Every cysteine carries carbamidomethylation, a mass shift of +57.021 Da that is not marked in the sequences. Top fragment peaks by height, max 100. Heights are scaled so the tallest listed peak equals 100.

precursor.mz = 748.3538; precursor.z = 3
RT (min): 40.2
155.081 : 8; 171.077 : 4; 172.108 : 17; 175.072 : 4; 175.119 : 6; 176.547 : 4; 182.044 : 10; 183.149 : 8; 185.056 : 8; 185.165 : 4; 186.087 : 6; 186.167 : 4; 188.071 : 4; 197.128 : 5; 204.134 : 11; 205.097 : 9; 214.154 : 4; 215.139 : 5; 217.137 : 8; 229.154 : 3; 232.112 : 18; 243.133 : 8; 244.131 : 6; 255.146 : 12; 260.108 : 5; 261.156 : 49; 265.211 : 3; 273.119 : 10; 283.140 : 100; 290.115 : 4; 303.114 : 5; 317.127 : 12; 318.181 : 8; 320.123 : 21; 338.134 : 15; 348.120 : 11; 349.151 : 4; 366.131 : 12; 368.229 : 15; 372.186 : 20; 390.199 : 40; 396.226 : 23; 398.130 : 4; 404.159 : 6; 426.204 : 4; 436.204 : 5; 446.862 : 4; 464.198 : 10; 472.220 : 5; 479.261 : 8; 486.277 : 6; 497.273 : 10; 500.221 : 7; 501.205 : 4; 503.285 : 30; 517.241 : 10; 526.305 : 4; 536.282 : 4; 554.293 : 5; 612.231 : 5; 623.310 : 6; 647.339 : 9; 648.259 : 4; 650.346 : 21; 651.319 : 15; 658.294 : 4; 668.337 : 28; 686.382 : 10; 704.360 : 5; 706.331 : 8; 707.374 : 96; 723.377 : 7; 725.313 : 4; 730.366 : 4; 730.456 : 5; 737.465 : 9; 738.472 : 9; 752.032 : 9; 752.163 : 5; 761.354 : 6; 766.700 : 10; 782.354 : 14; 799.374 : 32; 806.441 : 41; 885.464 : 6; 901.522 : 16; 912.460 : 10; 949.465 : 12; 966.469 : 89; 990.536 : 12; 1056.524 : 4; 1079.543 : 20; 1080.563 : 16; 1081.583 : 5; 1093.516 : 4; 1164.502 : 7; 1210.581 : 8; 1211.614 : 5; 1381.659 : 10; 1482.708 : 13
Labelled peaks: 155.081: int(PG), 175.072: a2, 185.056: b2-18, 186.087: int(GQ), 197.128: int(IT-18), 204.134: y2, 205.097: int(GF), 215.139: int(IT), 232.112: int(CV-28), 243.133: int(LE), 244.131: y3-17, 260.108: int(CV), 261.156: y3, 273.119: int(TGN), 283.140: int(PGQ), 303.114: int(GNM), 317.127: int(CVG), 318.181: int(GFL), 338.134: a3, 348.120: b3-18, 366.131: b3, 372.186: y4-18, 390.199: y4, 396.226: int(PGQI), 404.159: int(TGNM), 464.198: int(CVGF), 497.273: int(PGQIT), 503.285: y5, 554.293: int(PGQITG), 648.259: b6, 650.346: y6, 707.374: y7, 761.354: b7, 806.441: y8, 966.469: y9, 1079.543: y10, 1164.502: b11, 1210.581: y11, 1381.659: y13, 1482.708: y14
Proposed sequence: S(+27.99)SYPGQITGNMICVGFLEGGK, 0.25 or SS(+27.99)YPGQITGNMICVGFLEGGK, 0.25 or (+27.99)-SSYPGQITGNMICVGFLEGGK, 0.20 or something unlisted, 0.30
The doubt is over which residue is modified.

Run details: The sample comes from Plasmodium falciparum 3D7. The study characterises Cullin-RING E3 ubiquitin ligases of the malaria parasite Plasmodium falciparum. Peptides were produced with trypsin as the protease. MS/MS on Q Exactive HF, fragmentation by HCD.